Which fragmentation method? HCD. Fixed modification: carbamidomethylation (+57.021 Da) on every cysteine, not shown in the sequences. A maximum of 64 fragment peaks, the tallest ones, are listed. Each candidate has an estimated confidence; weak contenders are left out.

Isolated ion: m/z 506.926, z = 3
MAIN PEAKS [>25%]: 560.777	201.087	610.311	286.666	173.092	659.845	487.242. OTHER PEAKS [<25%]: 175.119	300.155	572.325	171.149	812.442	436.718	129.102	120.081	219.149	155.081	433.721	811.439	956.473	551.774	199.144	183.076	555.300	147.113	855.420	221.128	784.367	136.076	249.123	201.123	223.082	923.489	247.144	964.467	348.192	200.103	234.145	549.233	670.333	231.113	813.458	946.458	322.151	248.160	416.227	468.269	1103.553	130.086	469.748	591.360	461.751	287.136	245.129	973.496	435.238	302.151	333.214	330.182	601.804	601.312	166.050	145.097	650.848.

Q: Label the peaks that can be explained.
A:
175.119: y1
572.325: y5
286.666: y5^2
436.718: y8^2
487.242: y9^2
560.777: y10^2
610.311: y11^2
659.845: y12^2
201.087: b2
300.155: b3
468.269: y4-NH3
555.300: y5-NH3
784.367: y7-NH3
551.774: y10-H2O^2
601.312: y11-H2O^2
183.076: b2-H2O
173.092: a2
155.081: internal GP
171.149: internal VV-CO
199.144: internal VV
219.149: internal VF-CO
221.128: internal FT-CO
231.113: internal FT-H2O
247.144: internal VF
249.123: internal FT
287.136: internal TAN
330.182: internal VFT-H2O
348.192: internal VFT
120.081: immonium F

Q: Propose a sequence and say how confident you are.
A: AEVVFTANDSGPRR - very high